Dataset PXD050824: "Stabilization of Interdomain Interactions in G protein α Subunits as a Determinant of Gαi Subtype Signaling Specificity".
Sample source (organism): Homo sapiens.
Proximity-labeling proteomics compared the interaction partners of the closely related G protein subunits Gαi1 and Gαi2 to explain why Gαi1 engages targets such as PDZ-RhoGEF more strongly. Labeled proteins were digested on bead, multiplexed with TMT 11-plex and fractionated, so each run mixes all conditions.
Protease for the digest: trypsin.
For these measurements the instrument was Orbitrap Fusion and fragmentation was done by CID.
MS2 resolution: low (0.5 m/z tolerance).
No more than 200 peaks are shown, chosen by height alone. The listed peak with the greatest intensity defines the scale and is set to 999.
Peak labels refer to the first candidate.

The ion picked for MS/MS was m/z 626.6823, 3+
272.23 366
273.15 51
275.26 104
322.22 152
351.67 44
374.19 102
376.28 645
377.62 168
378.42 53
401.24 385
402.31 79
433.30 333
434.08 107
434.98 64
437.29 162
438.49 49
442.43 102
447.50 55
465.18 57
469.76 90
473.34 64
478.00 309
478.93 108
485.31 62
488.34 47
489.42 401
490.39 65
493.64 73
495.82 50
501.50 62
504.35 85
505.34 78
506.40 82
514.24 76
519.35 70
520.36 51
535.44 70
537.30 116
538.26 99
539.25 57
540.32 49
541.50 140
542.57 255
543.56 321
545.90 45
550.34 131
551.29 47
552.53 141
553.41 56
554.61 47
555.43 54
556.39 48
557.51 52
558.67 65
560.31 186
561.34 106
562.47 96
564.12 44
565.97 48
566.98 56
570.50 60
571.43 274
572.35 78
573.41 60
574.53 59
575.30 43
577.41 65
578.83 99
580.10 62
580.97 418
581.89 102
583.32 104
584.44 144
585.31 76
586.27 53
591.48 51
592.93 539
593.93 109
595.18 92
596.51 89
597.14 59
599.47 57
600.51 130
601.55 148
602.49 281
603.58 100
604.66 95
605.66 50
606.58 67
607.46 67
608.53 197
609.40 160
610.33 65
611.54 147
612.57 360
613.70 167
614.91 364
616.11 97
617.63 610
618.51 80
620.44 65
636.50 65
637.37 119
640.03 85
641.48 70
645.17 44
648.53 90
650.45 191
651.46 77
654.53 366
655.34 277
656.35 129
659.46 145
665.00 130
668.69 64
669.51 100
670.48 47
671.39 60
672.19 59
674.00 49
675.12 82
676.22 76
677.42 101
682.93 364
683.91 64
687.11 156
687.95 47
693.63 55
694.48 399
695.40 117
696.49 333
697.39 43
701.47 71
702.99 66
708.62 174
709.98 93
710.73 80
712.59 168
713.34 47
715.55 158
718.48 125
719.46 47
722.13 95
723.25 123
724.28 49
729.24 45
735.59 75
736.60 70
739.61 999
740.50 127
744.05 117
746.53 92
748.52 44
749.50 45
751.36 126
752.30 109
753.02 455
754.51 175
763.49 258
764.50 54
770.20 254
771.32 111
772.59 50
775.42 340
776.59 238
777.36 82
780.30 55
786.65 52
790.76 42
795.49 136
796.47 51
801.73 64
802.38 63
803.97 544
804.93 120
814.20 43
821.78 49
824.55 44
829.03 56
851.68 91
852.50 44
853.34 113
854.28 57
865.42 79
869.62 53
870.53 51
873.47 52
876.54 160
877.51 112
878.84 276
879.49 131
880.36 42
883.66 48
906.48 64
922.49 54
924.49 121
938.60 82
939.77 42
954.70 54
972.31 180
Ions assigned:
| m/z | ion |
|---|---|
| 272.23 | y2 |
| 401.24 | y3 |
| 402.31 | y3 13C |
| 485.31 | b3 |
| 543.56 | b9-H2O 2+ |
| 552.53 | b9 2+ |
| 571.43 | y5 |
| 572.35 | y5 13C |
| 580.97 | b10 2+ |
| 584.44 | b4 |
| 612.57 | y11 2+ |
| 654.53 | b11 2+ |
| 682.93 | b12 2+ |
| 718.48 | y6 |
| 719.46 | y6 13C |
| 739.61 | b13 2+ |
| 754.51 | b6 |
| 775.42 | y7 |
| 803.97 | b14 2+ |
| 869.62 | b7 |
| 922.49 | y8 |
Candidates:
* (+229.16)-ALAVAVDSFGFGLEPR (confidence 90%)
Explained intensity: 22%
Source protein: Roundabout homolog 4 (ROBO4, Q8WZ75)
Location: 909-924
Protein's organism: Homo sapiens
Observed mass: 1877.025 Da
Stretches of unproven order: A1-A3, P15-R16